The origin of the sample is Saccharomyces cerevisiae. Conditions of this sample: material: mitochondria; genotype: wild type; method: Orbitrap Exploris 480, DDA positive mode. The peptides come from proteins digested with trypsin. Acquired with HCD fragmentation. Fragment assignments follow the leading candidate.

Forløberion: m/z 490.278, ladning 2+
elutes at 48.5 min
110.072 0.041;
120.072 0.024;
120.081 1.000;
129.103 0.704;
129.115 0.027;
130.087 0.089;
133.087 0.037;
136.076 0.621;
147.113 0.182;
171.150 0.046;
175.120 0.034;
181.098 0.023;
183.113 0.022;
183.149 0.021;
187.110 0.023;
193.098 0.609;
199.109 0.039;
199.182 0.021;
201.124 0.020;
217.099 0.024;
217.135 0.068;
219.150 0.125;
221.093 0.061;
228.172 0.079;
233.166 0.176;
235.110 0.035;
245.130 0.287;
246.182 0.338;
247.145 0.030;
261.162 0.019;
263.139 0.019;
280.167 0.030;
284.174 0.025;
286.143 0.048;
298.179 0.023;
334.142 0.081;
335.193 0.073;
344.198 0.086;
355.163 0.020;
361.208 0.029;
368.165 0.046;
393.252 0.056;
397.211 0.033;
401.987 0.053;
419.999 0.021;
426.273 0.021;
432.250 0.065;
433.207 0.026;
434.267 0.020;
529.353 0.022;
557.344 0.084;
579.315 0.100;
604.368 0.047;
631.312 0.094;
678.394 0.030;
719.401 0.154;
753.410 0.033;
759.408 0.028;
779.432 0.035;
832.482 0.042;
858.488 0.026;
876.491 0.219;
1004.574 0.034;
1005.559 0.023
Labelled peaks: 147.113 = y1+, 335.193 = y3+, 434.267 = y4+, 604.368 = y6+, 719.401 = y7+, 832.482 = y8+, 261.162 = b2+, 433.207 = b4+, 129.103 = y1-H2O+, 130.087 = y1-NH3+, 233.166 = a2+, 286.143 = internal LN[Deamidated]G, 120.081 = imm(F)
Putative peptide: FLN[Deamidated]GLVTSK
ID confidence: 95%
Modifications: deamidation on N3; Chemical formula: C45H74N10O14; Monoisotopic mass: 978.5386 Da; Explained intensity: 39%; Cleavages seen: 7 of 8; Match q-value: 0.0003; Taxon: Saccharomyces cerevisiae; Neutral mass: 978.541 Da